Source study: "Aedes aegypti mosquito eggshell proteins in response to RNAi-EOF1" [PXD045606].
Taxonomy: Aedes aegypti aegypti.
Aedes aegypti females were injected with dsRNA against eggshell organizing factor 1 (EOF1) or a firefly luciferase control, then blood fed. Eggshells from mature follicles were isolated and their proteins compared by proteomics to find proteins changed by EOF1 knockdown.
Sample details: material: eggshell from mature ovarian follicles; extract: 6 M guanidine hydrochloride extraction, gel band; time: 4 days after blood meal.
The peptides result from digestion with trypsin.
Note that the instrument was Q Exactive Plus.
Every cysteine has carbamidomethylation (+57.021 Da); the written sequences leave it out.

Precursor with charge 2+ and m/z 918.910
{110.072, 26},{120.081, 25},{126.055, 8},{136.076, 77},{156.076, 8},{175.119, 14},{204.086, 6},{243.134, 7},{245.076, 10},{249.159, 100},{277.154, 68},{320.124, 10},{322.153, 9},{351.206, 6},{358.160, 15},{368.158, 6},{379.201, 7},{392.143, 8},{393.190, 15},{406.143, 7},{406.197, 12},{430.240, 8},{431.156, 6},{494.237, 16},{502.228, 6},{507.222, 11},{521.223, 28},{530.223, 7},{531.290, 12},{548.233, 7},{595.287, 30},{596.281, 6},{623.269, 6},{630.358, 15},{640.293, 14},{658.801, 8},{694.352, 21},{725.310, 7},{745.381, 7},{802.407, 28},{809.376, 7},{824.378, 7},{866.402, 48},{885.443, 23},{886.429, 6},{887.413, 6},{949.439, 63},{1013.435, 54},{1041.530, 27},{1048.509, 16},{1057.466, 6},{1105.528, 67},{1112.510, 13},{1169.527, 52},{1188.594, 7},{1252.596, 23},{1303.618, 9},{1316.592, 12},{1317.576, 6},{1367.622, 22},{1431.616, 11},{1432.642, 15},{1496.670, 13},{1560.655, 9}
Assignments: 175.119 -> y1 +R, 322.153 -> y2 +M(ox), 393.190 -> y3 +A, 494.237 -> y4 +T, 595.287 -> y5 +T, 694.352 -> y6 +V, 809.376 -> y7 +D, 866.402 -> y8 +G, 1013.435 -> y9 +M(ox), 507.222 -> y9^2+, 1112.510 -> y10 +V, 1169.527 -> y11 +G, 1316.592 -> y12 +F, 658.801 -> y12^2+, 1431.616 -> y13 +D, 1560.655 -> y14 +E, 277.154 -> b2 +YL, 406.197 -> b3 +E, 521.223 -> b4 +D, 725.310 -> b6 +FG, 824.378 -> b7 +V, 430.240 -> y4-64, 531.290 -> y5-64, 630.358 -> y6-64, 745.381 -> y7-64, 802.407 -> y8-64, 949.439 -> y9-64, 1048.509 -> y10-64, 1105.528 -> y11-64, 1252.596 -> y12-64, 1367.622 -> y13-64, 1496.670 -> y14-64, 249.159 -> a2, 243.134 -> int LE, 245.076 -> int ED, 320.124 -> int DFG, 358.160 -> int LED, 392.143 -> int EDF, 120.081 -> immonium F, 136.076 -> immonium Y
Sequences that fit: {"YLEDFGVM(ox)GDVTTAM(ox)R": "99%"}
Mods: oxidation on M8 and oxidation on M15
Intensity explained: 81%
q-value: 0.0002
Precursor neutral mass: 1835.805 Da
Order not fixed by the main ion series: Y1-L2